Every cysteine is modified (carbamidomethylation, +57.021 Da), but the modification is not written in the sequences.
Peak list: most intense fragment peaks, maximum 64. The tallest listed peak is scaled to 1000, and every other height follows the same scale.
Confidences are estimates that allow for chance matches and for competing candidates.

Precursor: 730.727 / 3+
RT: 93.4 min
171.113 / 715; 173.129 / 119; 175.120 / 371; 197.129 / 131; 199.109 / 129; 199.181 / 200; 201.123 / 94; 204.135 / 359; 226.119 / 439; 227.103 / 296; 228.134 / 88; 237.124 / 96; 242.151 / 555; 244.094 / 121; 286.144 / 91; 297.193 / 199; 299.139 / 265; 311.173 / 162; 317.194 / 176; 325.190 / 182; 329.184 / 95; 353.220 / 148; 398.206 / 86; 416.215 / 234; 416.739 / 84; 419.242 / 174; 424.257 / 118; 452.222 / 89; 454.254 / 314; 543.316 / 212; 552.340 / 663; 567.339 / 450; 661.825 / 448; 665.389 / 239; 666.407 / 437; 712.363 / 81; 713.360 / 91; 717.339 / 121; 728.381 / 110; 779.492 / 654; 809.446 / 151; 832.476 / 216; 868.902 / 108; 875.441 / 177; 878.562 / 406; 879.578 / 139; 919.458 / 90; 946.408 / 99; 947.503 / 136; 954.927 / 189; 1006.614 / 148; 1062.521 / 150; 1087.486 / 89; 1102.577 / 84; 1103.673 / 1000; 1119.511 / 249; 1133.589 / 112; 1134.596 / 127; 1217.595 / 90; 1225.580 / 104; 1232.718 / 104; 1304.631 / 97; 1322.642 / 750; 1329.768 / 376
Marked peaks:
175.120  y1 +R
317.194  y3 +AA
454.254  y4 +H
567.339  y5 +L
666.407  y6 +V
779.492  y7 +L
878.562  y8 +V
1006.614  y9 +Q
1103.673  y10 +P
552.340  y10^2
1232.718  y11 +E
1329.768  y12 +P
665.389  y12^2
809.446  y16^2
171.113  b2 +LG
242.151  b3 +A
325.190  y6-17^2
173.129  int SL-28
199.109  int PE-28
201.123  int SL
226.119  int PQ
227.103  int PE
228.134  int QV
Ranking:
* LGAMSLGSGSPEPQVLVLHAAR	0.98
Modifications: none | Monoisotopic mass: 2189.1627 Da | Intensity explained: 55% | Bond coverage: 14 of 21 | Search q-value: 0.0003 | Observed mass: 2189.159 Da | Order not shown by the fragments: L1-G2, M4-L6, G7-S10

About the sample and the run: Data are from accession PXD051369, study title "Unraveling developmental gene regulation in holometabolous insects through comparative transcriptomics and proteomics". Organism(s): Bombyx mori. Experimental condition: material: whole animal; time: pupa, day 3 post-pupation; stage: pupa. The enzyme used for digestion was trypsin. MS/MS on Orbitrap Exploris 480, fragmentation by HCD.